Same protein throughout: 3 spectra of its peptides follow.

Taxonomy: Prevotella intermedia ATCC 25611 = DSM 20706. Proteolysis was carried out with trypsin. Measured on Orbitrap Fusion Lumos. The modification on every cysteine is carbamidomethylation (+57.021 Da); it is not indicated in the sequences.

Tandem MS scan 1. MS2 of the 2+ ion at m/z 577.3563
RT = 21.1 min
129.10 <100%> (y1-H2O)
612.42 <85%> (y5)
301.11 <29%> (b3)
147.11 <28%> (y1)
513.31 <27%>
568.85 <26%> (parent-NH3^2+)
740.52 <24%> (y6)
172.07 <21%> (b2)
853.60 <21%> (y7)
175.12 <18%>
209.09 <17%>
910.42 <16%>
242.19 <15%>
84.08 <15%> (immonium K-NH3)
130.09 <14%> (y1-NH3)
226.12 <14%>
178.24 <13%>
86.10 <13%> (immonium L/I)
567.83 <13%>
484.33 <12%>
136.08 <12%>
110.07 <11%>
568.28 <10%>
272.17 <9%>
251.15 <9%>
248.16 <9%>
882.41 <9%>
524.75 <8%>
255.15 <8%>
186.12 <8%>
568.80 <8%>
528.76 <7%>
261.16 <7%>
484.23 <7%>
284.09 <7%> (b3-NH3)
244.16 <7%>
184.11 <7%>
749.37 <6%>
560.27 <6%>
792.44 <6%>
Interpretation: NGELKPVIRK
Confidence: very high, 99%

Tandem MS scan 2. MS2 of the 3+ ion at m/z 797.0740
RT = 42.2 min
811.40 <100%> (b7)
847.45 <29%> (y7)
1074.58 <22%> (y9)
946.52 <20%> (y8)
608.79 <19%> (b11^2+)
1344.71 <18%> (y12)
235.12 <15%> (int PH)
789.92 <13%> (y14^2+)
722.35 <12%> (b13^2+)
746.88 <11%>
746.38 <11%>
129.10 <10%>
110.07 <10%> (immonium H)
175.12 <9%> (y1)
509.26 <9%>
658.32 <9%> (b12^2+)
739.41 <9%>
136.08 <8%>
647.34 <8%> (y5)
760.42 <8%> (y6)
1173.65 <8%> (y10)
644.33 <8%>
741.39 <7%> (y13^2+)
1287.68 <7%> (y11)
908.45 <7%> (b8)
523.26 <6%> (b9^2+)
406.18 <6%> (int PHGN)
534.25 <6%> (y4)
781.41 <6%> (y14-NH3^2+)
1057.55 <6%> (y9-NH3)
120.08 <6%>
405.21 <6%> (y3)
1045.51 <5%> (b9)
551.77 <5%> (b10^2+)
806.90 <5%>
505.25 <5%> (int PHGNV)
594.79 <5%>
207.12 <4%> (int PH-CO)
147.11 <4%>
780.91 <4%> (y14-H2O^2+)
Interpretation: [Gln->pyro-Glu]-QLSLDRDPHGNVQVSLIETER
Confidence: very high, 99%

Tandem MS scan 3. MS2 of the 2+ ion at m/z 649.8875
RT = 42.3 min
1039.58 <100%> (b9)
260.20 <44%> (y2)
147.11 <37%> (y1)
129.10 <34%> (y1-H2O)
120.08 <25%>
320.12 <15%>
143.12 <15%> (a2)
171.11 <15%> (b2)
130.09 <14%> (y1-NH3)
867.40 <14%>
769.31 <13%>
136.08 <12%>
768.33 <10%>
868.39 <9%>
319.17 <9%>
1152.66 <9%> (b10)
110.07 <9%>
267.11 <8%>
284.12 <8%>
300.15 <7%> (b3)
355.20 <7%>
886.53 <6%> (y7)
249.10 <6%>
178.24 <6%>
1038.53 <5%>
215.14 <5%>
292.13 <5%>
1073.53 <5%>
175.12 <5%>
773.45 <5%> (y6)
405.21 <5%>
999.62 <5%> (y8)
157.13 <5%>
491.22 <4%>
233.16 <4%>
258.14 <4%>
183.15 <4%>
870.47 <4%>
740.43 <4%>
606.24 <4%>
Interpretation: GLEIIRELDIK
Confidence: very high, 99%

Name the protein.
Pyrophosphate--fructose 6-phosphate 1-phosphotransferase (pfp, A0A2M8TLD3).

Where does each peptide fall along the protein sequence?
GLEIIRELDIK (153-163), QLSLDRDPHGNVQVSLIETER (368-388), NGELKPVIRK (484-493).

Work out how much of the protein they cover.
Residue count: 42 covered of 552 total (8%).